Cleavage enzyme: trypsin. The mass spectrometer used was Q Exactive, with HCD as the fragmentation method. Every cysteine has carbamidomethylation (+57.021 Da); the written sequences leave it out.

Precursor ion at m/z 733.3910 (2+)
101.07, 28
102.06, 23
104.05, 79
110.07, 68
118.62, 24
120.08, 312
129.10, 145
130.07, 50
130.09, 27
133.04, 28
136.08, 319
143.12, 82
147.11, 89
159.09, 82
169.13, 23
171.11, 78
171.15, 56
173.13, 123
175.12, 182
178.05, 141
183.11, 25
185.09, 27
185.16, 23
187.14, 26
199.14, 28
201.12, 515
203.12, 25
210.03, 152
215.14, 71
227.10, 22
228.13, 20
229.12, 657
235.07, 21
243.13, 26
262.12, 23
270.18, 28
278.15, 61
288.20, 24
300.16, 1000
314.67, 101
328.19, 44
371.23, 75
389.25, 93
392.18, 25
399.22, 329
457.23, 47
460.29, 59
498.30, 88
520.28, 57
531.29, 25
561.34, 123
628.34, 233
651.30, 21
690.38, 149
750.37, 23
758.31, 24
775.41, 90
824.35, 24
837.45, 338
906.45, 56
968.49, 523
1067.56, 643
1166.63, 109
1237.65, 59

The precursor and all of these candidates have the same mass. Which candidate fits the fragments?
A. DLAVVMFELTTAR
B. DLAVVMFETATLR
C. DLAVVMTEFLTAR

The peptide is DLAVVMFETATLR (B).

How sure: very strong
Fragment assignments:
y1: 175.12
y2: 288.20
y3: 389.25
y4: 460.29
y5: 561.34
y6: 690.38
y7: 837.45
y8: 968.49
y9: 1067.56
y10: 1166.63
y11: 1237.65
b2: 229.12
b3: 300.16
b4: 399.22
b5: 498.30
a2: 201.12
a4: 371.23
internal AV-28: 143.12
internal AV: 171.11
internal VV-28: 171.15
internal TL-28: 187.14
internal VV: 199.14
internal TL: 215.14
internal AVV: 270.18
E immonium: 102.06
M immonium: 104.05
F immonium: 120.08